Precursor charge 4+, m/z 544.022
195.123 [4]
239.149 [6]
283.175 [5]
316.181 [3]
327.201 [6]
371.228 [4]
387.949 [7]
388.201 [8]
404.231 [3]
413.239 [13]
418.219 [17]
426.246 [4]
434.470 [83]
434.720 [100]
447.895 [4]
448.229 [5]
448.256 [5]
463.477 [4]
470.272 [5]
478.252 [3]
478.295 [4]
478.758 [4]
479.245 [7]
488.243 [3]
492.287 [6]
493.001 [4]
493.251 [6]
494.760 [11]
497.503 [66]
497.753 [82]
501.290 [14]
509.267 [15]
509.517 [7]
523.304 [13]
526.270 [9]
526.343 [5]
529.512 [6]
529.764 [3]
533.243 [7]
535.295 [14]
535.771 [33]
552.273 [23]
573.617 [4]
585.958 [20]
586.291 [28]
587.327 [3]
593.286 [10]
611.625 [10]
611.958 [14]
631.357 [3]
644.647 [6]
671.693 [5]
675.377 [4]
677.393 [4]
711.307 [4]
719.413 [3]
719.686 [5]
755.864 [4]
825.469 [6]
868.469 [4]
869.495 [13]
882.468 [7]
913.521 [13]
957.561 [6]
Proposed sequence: (pyro)-QIVDGRFRDDRWIDGRW
Match probability: 90%
PTMs: cyclisation to pyroglutamate on the N-terminus | Elemental formula: C97H141N31O27 | Monoisotopic mass: 2172.0613 Da | Bonds covered: 5 of 16 | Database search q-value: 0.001 | Precursor neutral mass: 2172.059 Da | Order taken from the database: Q1-D9, W12-I13, G15-W17
Fragment annotation: y3 = 418.219 | b11^3 = 447.895 | b11^3 M+1 = 448.229 | y7^2 = 494.760 | y4 = 533.243 | b9^2 = 535.771 | y8^2 = 552.273 | b14^3 = 585.958 | b14^3 M+1 = 586.291 | b10^2 = 593.286 | b12-NH3^2 = 755.864

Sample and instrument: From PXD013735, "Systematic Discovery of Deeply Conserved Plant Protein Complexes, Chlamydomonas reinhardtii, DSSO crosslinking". This sample is of Chlamydomonas reinhardtii origin. Co-fractionation and crosslinking mass spectrometry to discover conserved protein complexes in Chlamydomonas reinhardtii. A native cell extract was separated by size exclusion chromatography. Each fraction was crosslinked with DSSO and digested with trypsin or chymotrypsin, and each digest was run twice. Native lysate fractionated on BioSep SEC-s-4000; fractions crosslinked with 0.5 mM DSSO for 1 h, ultrafiltered, reduced/alkylated, digested with trypsin or chymotrypsin, C18 desalted; Orbitrap Fusion Lumos, 135 min data-dependent MS2 (CID) and MS3 (HCD) crosslink method. The sample: run type: fraction series; strain: UTEX 90; material: whole-cell native extract; treatment: DSSO crosslinking (0.5 mM, 1 hour); extract: size exclusion chromatography fraction of native extract; fraction: SEC fraction 14. The proteins underwent chymotrypsin digestion. Instrument: Orbitrap Fusion Lumos, CID.